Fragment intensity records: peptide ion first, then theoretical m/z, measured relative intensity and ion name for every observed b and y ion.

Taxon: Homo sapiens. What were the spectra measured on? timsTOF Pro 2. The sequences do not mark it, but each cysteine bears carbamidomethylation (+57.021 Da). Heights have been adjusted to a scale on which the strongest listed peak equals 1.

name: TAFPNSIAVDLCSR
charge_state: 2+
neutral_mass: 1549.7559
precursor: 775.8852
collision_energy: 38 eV
x: [320.160, 417.213, 422.182, 535.266, 618.288, 650.293, 749.361, 820.398, 901.478, 933.482, 1020.514, 1134.557, 1231.610, 1378.678]
height: [0.68, 0.41, 0.70, 0.53, 1.00, 0.57, 0.34, 0.31, 0.27, 0.38, 0.48, 0.18, 0.41, 0.13]
assignment: ["b3+", "b4+", "y3+", "y4+", "b6+", "y5+", "y6+", "y7+", "b9+", "y8+", "y9+", "y10+", "y11+", "y12+"]

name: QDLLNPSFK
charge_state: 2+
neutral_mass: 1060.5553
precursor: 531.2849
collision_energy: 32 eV
x: [294.181, 357.177, 381.213, 478.266, 584.304, 592.309, 681.357, 705.393, 818.477, 933.504]
height: [0.29, 0.41, 0.34, 1.00, 0.21, 0.36, 0.15, 0.33, 0.44, 0.20]
assignment: ["y2+", "b3+", "y3+", "y4+", "b5+", "y5+", "b6+", "y6+", "y7+", "y8+"]

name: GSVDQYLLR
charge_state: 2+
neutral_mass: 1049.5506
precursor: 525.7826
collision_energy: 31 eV
x: [244.129, 288.203, 359.156, 401.287, 564.350, 692.409, 763.362, 807.436, 906.504]
height: [0.23, 0.37, 0.18, 0.41, 0.25, 0.32, 0.17, 1.00, 0.29]
assignment: ["b3+", "y2+", "b4+", "y3+", "y4+", "y5+", "b7+", "y6+", "y7+"]

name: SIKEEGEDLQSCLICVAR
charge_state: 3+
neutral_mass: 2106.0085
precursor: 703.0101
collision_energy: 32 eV
x: [345.224, 366.215, 387.187, 458.261, 489.747, 501.243, 505.255, 553.776, 565.272, 587.304, 618.339, 644.325, 731.423, 745.346, 773.368, 825.385, 888.395, 891.454, 931.437, 953.953, 978.486, 1001.479, 1106.545, 1129.537]
height: [0.56, 0.72, 0.36, 0.51, 0.43, 1.00, 0.59, 0.44, 0.59, 0.45, 0.46, 0.25, 0.74, 0.49, 0.51, 0.35, 0.33, 0.09, 0.32, 0.28, 0.47, 0.15, 0.43, 0.38]
assignment: ["y3+", "y6++", "b7++", "b4+", "y8++", "b9++", "y4+", "y9++", "b10++", "b5+", "y5+", "b6+", "y6+", "b13++", "b7+", "y14++", "b8+", "y7+", "b16++", "y16++", "y8+", "b9+", "y9+", "b10+"]

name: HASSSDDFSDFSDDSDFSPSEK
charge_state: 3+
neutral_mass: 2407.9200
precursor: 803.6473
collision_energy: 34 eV
x: [276.155, 350.630, 363.187, 383.167, 424.164, 460.240, 470.199, 525.194, 547.272, 585.226, 598.728, 607.246, 642.244, 680.781, 694.341, 699.758, 700.253, 738.294, 757.271, 781.810, 800.787, 809.368, 847.322, 858.301, 896.400, 931.835, 934.354, 975.351, 1011.427, 1049.381, 1126.453, 1196.449, 1213.485, 1475.581]
height: [0.48, 0.85, 0.62, 0.39, 0.83, 0.84, 0.55, 0.98, 0.64, 0.60, 0.51, 0.98, 1.00, 0.61, 0.71, 0.45, 0.44, 0.60, 0.64, 0.49, 0.62, 0.50, 0.59, 0.43, 0.72, 0.73, 0.27, 0.96, 0.33, 0.43, 0.42, 0.33, 0.11, 0.19]
assignment: ["y2+", "b7++", "y3+", "b4+", "b8++", "y4+", "b5+", "b10++", "y5+", "b6+", "b11++", "y11++", "b12++", "y12++", "y6+", "b13++", "b7+", "y13++", "b14++", "y14++", "b15++", "y7+", "b8+", "b16++", "y8+", "b17++", "b9+", "b18++", "y9+", "b10+", "y10+", "b11+", "y11+", "y13+"]

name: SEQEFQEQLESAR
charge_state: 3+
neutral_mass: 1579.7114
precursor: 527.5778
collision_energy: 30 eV
x: [333.188, 462.231, 474.183, 480.741, 575.315, 621.251, 682.826, 703.373, 749.310, 832.416, 878.353, 960.474, 1119.495]
height: [0.60, 0.78, 0.68, 0.19, 0.48, 0.22, 0.80, 0.67, 0.16, 0.68, 1.00, 0.22, 0.29]
assignment: ["y3+", "y4+", "b4+", "y8++", "y5+", "b5+", "y11++", "y6+", "b6+", "y7+", "b7+", "y8+", "b9+"]

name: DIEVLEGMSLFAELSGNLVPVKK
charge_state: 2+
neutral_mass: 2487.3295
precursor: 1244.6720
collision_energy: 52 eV
x: [457.229, 471.329, 570.313, 570.397, 756.377, 887.418, 974.450]
height: [0.80, 0.40, 0.60, 0.29, 0.31, 0.41, 1.00]
assignment: ["b4+", "y4+", "b5+", "y5+", "b7+", "b8+", "b9+"]

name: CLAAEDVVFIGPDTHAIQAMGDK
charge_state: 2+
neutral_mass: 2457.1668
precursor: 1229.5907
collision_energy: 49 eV
x: [319.161, 345.159, 416.196, 521.239, 545.239, 660.266, 759.334, 833.419, 1005.471, 1118.555, 1283.605, 1340.626]
height: [1.00, 0.72, 0.69, 0.63, 0.55, 0.69, 0.57, 0.84, 0.55, 0.63, 0.52, 0.72]
assignment: ["y3+", "b3+", "b4+", "y5+", "b5+", "b6+", "b7+", "y8+", "b9+", "b10+", "y12+", "y13+"]

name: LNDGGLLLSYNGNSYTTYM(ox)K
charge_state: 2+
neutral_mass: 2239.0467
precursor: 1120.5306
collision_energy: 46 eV
x: [343.161, 457.204, 683.372, 796.456, 822.370, 883.488, 909.402, 1080.467, 1357.573, 1444.605, 1682.802]
height: [0.54, 1.00, 0.70, 0.52, 0.64, 0.22, 0.24, 0.54, 0.41, 0.44, 0.65]
assignment: ["b3+", "b5+", "b7+", "b8+", "y6+", "b9+", "y7+", "y9+", "y11+", "y12+", "b16+"]

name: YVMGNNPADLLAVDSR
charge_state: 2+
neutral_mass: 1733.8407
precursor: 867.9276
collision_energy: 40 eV
x: [262.151, 377.178, 394.180, 451.201, 476.246, 547.283, 565.244, 660.367, 679.287, 773.452, 776.340, 847.377, 888.479, 959.516, 1056.568, 1170.611, 1341.676, 1473.704, 1560.736]
height: [0.86, 0.46, 0.37, 0.22, 0.28, 0.60, 0.38, 0.45, 0.51, 1.00, 0.28, 0.27, 0.26, 0.34, 0.47, 0.45, 0.04, 0.26, 0.20]
assignment: ["y2+", "y3+", "b3+", "b4+", "y4+", "y5+", "b5+", "y6+", "b6+", "y7+", "b7+", "b8+", "y8+", "y9+", "y10+", "y11+", "y13+", "b14+", "b15+"]